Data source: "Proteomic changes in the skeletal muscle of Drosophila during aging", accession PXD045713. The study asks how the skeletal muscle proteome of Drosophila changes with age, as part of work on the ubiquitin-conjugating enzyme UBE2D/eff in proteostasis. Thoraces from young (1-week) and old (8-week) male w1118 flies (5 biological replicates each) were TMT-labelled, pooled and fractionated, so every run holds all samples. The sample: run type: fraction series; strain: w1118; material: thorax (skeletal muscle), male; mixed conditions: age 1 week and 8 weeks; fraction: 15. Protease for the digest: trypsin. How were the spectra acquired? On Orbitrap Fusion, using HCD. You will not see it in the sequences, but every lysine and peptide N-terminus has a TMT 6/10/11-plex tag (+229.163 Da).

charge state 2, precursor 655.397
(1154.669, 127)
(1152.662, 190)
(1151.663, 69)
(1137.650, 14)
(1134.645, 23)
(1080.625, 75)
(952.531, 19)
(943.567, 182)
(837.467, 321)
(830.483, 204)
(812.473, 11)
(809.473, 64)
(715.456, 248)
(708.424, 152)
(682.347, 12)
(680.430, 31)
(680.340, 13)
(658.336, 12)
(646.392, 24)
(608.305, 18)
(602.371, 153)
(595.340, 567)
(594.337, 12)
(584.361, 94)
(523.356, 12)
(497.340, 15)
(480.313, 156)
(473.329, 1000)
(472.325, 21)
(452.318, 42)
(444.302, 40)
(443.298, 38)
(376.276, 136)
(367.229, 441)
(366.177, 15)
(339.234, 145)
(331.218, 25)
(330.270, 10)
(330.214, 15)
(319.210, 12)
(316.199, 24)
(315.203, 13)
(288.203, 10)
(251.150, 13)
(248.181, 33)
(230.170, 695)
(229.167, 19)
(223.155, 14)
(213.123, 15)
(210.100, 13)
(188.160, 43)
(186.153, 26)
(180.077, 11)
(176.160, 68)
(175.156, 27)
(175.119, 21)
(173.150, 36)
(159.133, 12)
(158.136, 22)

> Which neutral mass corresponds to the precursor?
The neutral mass is 1308.779 Da, from (m/z − 1.00728) × 2.

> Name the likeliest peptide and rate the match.
1. HIDIEPK (prob. 99%)

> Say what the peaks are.
cleaved tag 230.170, a1 339.234, b1 367.229, y1 376.276, a2 452.318, y2 473.329, b2 480.313, y3-H2O 584.361, b3 595.340, y3 602.371, p-H2O²⁺ 646.392, a4 680.430, b4 708.424, y4 715.456, a5 809.473, y5-H2O 812.473, y5 830.483, b5 837.467, y6 943.567

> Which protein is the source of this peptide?
Glucosamine-6-phosphate deaminase (Gnpda, Q9VMP9), residues 96 to 102.

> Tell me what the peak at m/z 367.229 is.
m/z 367.229 corresponds to b1, i.e. the first residue (H), charge 1+.

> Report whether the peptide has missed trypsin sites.
No.

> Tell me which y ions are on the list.
y1, y2, y3, y4, y5 and y6.